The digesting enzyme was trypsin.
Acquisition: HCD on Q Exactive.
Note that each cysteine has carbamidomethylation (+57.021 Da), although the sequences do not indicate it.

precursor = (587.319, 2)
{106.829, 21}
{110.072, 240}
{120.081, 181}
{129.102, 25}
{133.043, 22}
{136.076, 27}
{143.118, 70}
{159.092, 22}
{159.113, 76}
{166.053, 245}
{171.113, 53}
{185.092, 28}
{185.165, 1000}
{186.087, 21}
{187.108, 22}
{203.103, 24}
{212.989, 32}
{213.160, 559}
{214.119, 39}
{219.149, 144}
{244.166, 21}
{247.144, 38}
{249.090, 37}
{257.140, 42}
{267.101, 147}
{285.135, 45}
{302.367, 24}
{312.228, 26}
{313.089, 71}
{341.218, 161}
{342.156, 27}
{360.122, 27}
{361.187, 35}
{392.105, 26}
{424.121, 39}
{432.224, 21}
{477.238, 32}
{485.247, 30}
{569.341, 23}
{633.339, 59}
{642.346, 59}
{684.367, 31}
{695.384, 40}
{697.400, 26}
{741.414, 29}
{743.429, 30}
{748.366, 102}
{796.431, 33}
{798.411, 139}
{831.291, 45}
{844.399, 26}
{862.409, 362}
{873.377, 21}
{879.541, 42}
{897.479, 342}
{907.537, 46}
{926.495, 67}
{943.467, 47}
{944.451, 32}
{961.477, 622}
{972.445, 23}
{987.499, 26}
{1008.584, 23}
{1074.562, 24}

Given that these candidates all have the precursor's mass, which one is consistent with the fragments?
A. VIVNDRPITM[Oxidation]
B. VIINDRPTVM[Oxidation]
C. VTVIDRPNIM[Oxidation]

Selected: A, VIVNDRPITM[Oxidation]. b and y ions matched in the spectrum: 13 for A, 5 for B and 3 for C.

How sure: 0.99
What each peak is: 166.05 y1, 185.17 a2, 203.10 y2-CH4SO, 213.16 b2, 214.12 VN internal, 249.09 y2-H2O, 267.10 y2, 312.23 b3, 477.24 y4, 485.25 VNDR internal, 569.34 y5-CH4SO, 633.34 y5, 684.37 y6-CH4SO, 697.40 b6, 748.37 y6, 798.41 y7-CH4SO, 844.40 y7-H2O, 862.41 y7, 879.54 a8, 897.48 y8-CH4SO, 907.54 b8, 943.47 y8-H2O, 944.45 y8-NH3, 961.48 y8, 1008.58 b9, 1074.56 y9